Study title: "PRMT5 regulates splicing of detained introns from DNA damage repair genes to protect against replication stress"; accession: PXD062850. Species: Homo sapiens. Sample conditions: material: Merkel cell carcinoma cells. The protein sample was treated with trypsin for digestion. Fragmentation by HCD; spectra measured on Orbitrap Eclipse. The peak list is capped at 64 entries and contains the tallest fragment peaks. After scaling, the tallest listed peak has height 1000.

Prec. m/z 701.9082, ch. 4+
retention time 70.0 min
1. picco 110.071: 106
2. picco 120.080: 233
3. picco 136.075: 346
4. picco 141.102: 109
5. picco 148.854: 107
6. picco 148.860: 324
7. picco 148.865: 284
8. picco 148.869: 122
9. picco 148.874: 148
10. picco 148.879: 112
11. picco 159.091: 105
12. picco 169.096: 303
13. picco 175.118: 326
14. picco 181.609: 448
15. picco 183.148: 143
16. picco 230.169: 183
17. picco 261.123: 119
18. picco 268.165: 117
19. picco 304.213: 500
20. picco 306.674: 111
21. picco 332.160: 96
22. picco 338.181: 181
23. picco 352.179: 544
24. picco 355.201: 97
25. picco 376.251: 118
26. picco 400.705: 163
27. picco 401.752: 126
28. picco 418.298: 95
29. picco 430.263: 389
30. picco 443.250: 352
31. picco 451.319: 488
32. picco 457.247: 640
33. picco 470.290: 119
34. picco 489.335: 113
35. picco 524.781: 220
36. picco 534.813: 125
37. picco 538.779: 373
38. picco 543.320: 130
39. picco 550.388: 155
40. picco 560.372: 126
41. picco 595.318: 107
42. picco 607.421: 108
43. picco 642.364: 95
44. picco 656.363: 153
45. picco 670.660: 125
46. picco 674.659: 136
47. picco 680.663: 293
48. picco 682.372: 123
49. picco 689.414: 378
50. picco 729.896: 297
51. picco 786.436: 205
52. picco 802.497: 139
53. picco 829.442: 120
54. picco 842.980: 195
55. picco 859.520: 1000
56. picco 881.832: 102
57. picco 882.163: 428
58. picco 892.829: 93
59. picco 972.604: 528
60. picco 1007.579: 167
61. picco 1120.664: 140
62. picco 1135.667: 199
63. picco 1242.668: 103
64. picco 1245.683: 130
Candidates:
1. [+304.2071]-SK[+304.2071]DEGWFLILGEVDK[+304.2071]R, 0.99
Modifications: a TMTpro tag on the N-terminus, a TMTpro tag on K2 and a TMTpro tag on K15 | Elemental formula: C110[13C]21H209N25[15N]6O35 | Calculated monoisotopic mass: 2803.6054 Da | Explained intensity: 19% | Protein match: Activating signal cointegrator 1 complex subunit 3 (ASCC3, Q8N3C0) | Protein positions: 2110-2125 | Protein's organism: Homo sapiens | Observed mass: 2803.604 Da | Stretches of unproven order: S1-D3, G5-W6, G11-D14
Peak identities: [(175.12, "y1+"), (607.42, "y2+"), (304.21, "y2++"), (1007.58, "y6+"), (1120.66, "y7+"), (470.29, "b3++"), (534.81, "b4++"), (656.36, "b6++"), (729.90, "b7++"), (786.44, "b8++"), (842.98, "b9++"), (120.08, "Imm-F"), (159.09, "Imm-W")]